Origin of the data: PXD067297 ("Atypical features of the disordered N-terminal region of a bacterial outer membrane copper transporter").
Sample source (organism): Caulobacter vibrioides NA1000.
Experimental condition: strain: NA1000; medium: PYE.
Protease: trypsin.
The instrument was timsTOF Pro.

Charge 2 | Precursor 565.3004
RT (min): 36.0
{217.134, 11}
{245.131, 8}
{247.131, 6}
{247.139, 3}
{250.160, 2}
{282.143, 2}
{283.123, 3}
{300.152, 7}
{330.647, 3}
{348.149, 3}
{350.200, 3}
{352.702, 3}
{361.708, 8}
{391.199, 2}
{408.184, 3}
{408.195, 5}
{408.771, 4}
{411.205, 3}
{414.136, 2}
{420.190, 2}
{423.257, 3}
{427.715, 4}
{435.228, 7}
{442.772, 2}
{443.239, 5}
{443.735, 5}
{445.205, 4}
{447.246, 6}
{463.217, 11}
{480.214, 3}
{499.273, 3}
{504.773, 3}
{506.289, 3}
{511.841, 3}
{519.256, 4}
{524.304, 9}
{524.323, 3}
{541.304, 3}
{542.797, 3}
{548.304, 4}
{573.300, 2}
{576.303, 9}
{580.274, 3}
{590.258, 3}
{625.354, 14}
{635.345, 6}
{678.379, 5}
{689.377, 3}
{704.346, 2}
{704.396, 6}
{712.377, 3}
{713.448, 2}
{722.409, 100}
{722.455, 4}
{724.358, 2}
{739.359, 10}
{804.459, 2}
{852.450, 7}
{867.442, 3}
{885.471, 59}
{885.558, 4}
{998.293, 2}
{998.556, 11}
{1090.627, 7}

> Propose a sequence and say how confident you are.
MLYPTTYLK (prob. 0.99)

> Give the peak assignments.
- y6, 722.409
- y7, 885.471
- y5, 625.354
- y8, 998.556
- a2, 217.134
- int(YPTT), 463.217
- int(PTTYL), 576.303
- y4, 524.304
- y6^2, 361.708
- b2, 245.131
- y6-18, 704.396
- b3, 408.195
- y7^2, 443.239
- y6-18^2, 352.702
- y3, 423.257